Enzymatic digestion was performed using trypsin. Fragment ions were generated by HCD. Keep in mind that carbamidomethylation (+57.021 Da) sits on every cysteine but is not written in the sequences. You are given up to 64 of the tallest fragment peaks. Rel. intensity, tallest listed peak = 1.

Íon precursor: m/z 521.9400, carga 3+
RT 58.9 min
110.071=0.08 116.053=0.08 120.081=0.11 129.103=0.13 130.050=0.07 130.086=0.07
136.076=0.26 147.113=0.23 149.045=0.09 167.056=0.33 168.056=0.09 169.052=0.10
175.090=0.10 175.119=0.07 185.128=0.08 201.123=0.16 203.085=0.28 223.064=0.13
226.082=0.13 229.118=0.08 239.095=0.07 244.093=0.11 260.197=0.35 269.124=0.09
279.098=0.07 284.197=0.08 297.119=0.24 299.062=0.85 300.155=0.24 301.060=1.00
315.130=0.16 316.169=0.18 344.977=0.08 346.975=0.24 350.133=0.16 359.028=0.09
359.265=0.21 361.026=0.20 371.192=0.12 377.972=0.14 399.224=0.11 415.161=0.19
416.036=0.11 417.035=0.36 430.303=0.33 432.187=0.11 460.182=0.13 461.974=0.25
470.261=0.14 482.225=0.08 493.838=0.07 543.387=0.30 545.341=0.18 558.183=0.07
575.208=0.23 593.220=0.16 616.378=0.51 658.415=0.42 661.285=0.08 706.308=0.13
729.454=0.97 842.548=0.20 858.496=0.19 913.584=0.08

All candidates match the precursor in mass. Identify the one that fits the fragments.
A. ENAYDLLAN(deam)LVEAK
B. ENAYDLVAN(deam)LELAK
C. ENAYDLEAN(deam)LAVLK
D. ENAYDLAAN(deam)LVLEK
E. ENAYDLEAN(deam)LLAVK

The answer is ENAYDLEAN(deam)LAVLK, option C.

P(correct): 90%
Peak labels:
129.103,y1-H2O
130.086,y1-NH3
136.076,Y immonium
147.113,y1
226.082,b2-H2O
244.093,b2
260.197,y2
284.197,int. LAV
297.119,b3-H2O
300.155,int. AN(deam)L
315.130,b3
350.133,int. AYD
359.265,y3
371.192,int. AN(deam)LA
399.224,int. N(deam)LAV
430.303,y4
460.182,b4-H2O
543.387,y5
575.208,b5-H2O
593.220,b5
658.415,y6
706.308,b6
729.454,y7
858.496,y8